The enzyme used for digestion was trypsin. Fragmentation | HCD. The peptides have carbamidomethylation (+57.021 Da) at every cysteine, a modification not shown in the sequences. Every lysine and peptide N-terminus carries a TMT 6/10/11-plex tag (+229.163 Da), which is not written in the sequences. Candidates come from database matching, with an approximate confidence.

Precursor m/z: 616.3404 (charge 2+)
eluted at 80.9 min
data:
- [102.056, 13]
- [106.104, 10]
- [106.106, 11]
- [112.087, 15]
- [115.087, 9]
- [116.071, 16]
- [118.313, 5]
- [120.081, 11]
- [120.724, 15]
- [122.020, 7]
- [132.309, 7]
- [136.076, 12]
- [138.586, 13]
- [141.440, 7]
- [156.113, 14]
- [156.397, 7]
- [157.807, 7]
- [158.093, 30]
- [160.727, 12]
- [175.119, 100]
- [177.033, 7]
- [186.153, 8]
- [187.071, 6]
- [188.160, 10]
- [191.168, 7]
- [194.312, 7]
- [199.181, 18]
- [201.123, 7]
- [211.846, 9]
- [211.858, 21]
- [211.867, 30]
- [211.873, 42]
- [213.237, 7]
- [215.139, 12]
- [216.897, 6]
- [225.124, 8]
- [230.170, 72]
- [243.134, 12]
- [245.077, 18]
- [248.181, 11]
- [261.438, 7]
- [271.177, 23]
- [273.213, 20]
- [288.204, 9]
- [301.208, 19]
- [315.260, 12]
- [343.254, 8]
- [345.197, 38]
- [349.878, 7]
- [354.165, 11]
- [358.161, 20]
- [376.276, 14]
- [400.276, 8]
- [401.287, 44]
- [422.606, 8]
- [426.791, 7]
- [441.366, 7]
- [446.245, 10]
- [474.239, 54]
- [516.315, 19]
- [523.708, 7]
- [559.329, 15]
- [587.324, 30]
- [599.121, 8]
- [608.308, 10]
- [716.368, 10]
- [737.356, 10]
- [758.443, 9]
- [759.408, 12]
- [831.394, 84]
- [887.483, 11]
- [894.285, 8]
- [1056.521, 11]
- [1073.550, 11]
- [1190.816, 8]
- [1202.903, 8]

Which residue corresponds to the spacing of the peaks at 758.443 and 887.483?
Observed difference: 129.040. Matching residue: glutamate (E). Residue mass: 129.043.

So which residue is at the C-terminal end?
Residue: arginine (R).

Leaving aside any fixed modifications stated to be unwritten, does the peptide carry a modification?
No modification to report.

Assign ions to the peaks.
y1 +R (175.119), y2 +L (288.204), y3 +I (401.287), y4 +D (516.315), y6 +LE (758.443), y7 +E (887.483), b1 +D (345.197), b2 +E (474.239), b3 +L (587.324), b4 +E (716.368), b5 +D (831.394), y1-NH3 (158.093), y2-NH3 (271.177), a2 (446.245), a3 (559.329), int LED (358.161), Imm-E (102.056), Imm-R-NH3 (112.087), tag ion (230.170)

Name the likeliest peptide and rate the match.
{"DELEDILR": "high, 99%"}